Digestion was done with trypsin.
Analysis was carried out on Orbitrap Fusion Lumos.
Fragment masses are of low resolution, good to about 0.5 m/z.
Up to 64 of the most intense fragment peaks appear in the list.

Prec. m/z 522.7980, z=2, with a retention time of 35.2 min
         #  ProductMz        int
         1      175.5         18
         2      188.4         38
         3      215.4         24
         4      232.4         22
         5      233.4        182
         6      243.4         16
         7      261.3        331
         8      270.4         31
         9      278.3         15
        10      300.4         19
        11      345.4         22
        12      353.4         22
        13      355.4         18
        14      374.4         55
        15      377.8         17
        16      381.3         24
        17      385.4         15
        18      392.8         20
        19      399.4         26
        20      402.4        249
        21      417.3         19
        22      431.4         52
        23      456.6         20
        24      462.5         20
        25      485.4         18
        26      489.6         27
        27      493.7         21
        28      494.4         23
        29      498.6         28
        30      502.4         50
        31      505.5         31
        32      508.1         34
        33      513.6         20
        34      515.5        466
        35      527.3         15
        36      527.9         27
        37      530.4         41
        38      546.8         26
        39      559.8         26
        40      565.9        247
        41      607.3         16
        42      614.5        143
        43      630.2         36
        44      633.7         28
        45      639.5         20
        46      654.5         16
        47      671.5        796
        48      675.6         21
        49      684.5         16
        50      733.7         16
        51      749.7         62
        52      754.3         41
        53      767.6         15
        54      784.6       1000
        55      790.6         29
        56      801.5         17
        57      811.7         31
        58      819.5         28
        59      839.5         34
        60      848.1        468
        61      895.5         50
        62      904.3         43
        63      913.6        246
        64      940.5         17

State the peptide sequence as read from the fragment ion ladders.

The 2+ precursor at m/z 522.7980 corresponds to a neutral mass of 1043.581 Da.

Start at 19.018 (water plus a proton) and follow the y series from the C-terminus:
y2 232.4: +213.4 = possibly G + R, or N + V (order not shown)
y3 345.4: +113.0 = L/I
y4 402.4: +57.0 = G
y5 515.5: +113.1 = L/I
y6 614.5: +99.0 = V
y7 671.5: +57.0 = G
y8 784.6: +113.1 = L/I
y9 913.6: +129.0 = E
Intact peptide (MH+) less the final y ion: 131.0 = M

The b ladder begins at 1.007 (a proton) and is read from the N-terminus:
b2 261.3: +260.3 = possibly E + M, or F + L/I, or L/I + M(+15.99), or P + Y (order not shown)
b3 374.4: +113.1 = L/I
b4 431.4: +57.0 = G
b5 530.4: +99.0 = V

These steps get as far as MELGVLGL{213.4}, leaving the gaps open. Each L may be isoleucine.

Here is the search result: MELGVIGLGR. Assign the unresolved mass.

213.4: GR, 213.123 by calculation
Whole peptide: calculated 1043.580 Da, measured 1043.581.

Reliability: 99%
Ion assignments: 232.4 = y(2); 233.4 = a(2); 261.3 = b(2); 345.4 = y(3); 374.4 = b(3); 402.4 = y(4); 431.4 = b(4); 502.4 = a(5); 515.5 = y(5); 530.4 = b(5); 614.5 = y(6); 671.5 = y(7); 784.6 = y(8); 913.6 = y(9)